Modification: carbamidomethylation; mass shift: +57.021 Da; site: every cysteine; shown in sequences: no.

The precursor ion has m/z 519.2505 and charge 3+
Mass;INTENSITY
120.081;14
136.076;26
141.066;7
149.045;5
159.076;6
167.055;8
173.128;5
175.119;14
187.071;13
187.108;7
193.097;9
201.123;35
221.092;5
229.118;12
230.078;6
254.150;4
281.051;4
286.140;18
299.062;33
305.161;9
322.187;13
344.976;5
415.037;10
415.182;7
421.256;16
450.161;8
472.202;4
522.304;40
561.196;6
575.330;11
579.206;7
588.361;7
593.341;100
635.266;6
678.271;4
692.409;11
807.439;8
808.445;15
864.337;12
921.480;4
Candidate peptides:
1. ADVEGYNDVATVFR	near certain
PTMs: none | Calculated monoisotopic mass: 1554.7314 Da | Precursor error: -1.1 ppm | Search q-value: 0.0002 | Source protein: Rubrerythrin (EHO51_08140, A0A3G8M4X7) | Position in protein: 34-47 | Measured neutral mass: 1554.730 Da | Order not fixed by the main ion series: A1-D2
Identified fragments: 175.119 y1, 322.187 y2, 421.256 y3, 522.304 y4, 593.341 y5, 692.409 y6, 807.439 y7, 921.480 y8, 187.071 b2, 286.140 b3, 415.182 b4, 472.202 b5, 635.266 b6, 864.337 b8, 305.161 y2-NH3, 575.330 y5-H2O, 159.076 a2, 173.128 TV-CO internal, 193.097 GY-CO internal, 201.123 TV internal, 221.092 GY internal, 229.118 VE internal, 230.078 ND internal, 450.161 GYND internal, 120.081 imm F, 136.076 imm Y

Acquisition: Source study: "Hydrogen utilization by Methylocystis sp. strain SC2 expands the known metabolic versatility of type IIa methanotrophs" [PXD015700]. The sample comes from Methylocystis hydrogenophila. The sample: strain: SC2; material: cells. Digestion protease: trypsin. The mass spectrometer used for acquisition was Q Exactive.